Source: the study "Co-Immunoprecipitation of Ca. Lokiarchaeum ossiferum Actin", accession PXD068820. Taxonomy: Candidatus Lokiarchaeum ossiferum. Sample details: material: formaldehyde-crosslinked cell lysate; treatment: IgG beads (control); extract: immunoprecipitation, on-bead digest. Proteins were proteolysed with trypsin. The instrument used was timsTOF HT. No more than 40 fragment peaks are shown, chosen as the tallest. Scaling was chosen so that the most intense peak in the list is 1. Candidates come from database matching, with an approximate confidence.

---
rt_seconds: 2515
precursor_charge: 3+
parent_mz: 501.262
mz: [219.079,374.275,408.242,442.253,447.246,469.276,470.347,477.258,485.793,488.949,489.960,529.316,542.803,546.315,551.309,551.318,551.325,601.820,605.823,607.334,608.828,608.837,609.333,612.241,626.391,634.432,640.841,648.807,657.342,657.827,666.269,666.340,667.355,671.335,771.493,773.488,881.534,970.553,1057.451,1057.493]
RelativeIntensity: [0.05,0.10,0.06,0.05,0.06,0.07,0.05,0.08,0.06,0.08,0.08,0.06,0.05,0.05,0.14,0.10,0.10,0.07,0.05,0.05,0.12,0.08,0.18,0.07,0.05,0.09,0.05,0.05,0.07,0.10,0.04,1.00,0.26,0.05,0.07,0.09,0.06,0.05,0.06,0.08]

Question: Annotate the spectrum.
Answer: y3 at 374.28 | y5 at 634.43 | y6 at 771.49 | y8^2+ at 485.79 | y9^2+ at 551.32 | y10^2+ at 608.83 | y11^2+ at 666.34 | y9-17^2+ at 542.80 | y11-18^2+ at 657.34 | y11-17^2+ at 657.83 | y10^2+ isotope at 609.33

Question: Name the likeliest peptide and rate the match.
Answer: GIDDMAQHFLVKK, 99%

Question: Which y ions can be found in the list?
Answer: y3, y5, y6, y8, y9, y10 and y11.